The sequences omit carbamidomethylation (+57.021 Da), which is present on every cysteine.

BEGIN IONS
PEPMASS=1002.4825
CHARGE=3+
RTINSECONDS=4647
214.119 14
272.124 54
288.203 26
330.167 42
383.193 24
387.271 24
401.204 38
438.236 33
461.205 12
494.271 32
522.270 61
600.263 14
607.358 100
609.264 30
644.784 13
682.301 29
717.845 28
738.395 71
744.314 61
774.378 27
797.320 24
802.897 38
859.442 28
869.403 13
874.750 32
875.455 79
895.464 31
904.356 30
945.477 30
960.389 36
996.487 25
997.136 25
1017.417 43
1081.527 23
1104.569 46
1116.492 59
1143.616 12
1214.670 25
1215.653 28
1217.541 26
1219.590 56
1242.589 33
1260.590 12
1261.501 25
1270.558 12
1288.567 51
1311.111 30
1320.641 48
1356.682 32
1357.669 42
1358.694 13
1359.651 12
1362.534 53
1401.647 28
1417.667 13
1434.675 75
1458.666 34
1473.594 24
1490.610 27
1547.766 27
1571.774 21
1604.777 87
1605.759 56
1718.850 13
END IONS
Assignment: GDVLHCDYGVTALGLNTDTQHMGYVLR [firm, 99%]
PTMs: only the fixed ones | Chemical formula: C129H201N37O42S2 | Monoisotopic mass: 3004.4171 Da | Precursor error: +2.8 ppm | Share of listed intensity explained: 67% | Bond coverage: 21 of 26 | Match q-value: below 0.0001 | Measured neutral mass: 3004.426 Da
Marked peaks:
  288.20 y2+
  387.27 y3+
  607.36 y5+
  738.40 y6+
  875.46 y7+
  438.24 y7++
  1104.57 y9+
  1219.59 y10+
  1320.64 y11+
  1434.68 y12+
  717.85 y12++
  1547.77 y13+
  774.38 y13++
  1604.78 y14+
  802.90 y14++
  859.44 y15++
  945.48 y17++
  1242.59 y22++
  1311.11 y23++
  272.12 b3+
  522.27 b5+
  682.30 b6+
  797.32 b7+
  960.39 b8+
  1017.42 b9+
  1116.49 b10+
  1217.54 b11+
  609.26 b11++
  1288.57 b12+
  644.78 b12++
  1401.65 b13+
  1458.67 b14+
  1571.77 b15+
  1417.67 y12-NH3+
  600.26 b11-H2O++
  1270.56 b12-H2O+
  494.27 a5+
  996.49 parent-H2O+++

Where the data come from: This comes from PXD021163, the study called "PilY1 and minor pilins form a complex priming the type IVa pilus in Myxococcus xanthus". Organism(s): Myxococcus xanthus DK 1622. Recorded for this sample: strain: DK1622 derivative. The proteins were cleaved with trypsin. Acquired on Q Exactive.